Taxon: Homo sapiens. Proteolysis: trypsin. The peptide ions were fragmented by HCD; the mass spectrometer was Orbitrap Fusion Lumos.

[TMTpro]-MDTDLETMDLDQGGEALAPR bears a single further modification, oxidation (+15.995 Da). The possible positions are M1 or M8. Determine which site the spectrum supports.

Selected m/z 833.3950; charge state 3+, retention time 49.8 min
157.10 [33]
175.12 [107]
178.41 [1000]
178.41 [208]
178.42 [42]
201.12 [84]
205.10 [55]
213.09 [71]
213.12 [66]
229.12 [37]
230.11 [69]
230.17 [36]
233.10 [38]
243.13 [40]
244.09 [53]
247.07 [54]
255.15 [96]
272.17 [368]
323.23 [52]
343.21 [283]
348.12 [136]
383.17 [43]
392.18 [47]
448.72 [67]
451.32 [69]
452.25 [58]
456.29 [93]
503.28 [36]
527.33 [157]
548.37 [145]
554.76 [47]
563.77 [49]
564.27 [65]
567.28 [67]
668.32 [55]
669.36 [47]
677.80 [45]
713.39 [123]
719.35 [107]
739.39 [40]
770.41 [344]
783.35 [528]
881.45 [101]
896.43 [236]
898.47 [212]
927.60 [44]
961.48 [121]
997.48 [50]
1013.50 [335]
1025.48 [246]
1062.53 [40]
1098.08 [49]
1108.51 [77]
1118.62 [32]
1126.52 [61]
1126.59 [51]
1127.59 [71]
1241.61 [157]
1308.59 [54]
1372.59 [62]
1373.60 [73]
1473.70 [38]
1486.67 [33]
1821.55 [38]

Modified at M1: [TMTpro]-M[Oxidation]DTDLETMDLDQGGEALAPR. The assignment to M1 agrees with b4+ at 783.35, b5+ at 896.43 and b6+ at 1025.48, while the assignment to M8 does not.

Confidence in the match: 99%
Ions assigned: y1+ 175.12, internal DL-CO 201.12, internal TM-CO 205.10, internal DL 229.12, internal TM 233.10, internal LE 243.13, internal DQ 244.09, internal MD 247.07, y2-NH3+ 255.15, y2+ 272.17, y3+ 343.21, internal TMD 348.12, b1+ 452.25, y4+ 456.29, b2-CH4SO+ 503.28, y5+ 527.33, b2+ 567.28, b3+ 668.32, y7+ 713.39, b4-CH4SO+ 719.35, y8+ 770.41, b4+ 783.35, y9-NH3+ 881.45, b5+ 896.43, y9+ 898.47, b6-CH4SO+ 961.48, a6+ 997.48, y10+ 1013.50, b6+ 1025.48, b7-CH4SO+ 1062.53, b7-H2O+ 1108.51, b7+ 1126.52, y11+ 1126.59, y12+ 1241.61, b9-CH4SO+ 1308.59, b9+ 1372.59, b9+ isotope 1373.60, y14+ 1473.70